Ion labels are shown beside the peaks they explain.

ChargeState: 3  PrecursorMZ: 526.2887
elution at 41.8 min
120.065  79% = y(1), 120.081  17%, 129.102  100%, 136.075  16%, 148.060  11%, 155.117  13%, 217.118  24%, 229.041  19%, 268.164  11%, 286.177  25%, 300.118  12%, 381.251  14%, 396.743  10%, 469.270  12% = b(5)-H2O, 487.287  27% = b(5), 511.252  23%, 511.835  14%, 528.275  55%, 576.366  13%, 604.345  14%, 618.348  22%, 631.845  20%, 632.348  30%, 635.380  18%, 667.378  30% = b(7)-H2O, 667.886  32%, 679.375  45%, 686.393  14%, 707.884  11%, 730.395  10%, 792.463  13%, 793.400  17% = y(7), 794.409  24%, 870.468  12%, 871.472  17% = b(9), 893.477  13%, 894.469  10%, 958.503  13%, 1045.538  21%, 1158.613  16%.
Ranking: {"KAISSPTVSRLTDTT": 0.90}
Chemical formula: C66H117N19O25
Monoisotopic mass: 1575.8468 Da
Precursor error: -1.6 ppm
Matched intensity: 20%
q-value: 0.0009
Protein match: Tubulin polymerization-promoting protein (TPPP, O94811)
Position in protein: 156-170
Residues the ladder does not order: K1-S5, P6-V8, R10-T14

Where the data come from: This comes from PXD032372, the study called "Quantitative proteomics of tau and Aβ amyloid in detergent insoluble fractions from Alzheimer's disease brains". Taxonomy: Homo sapiens. 1% sarkosyl extraction of frontal cortex, 100,000g pellet, trypsin or Lys-N digestion, stable isotope labelled standards, label-free LC-MS/MS on Orbitrap. Recorded for this sample: material: frontal cortex; clinical group: Alzheimer's disease. Peptides were produced with Lys-N as the protease. The fragmentation method was HCD, and the measurements were made on Orbitrap Eclipse.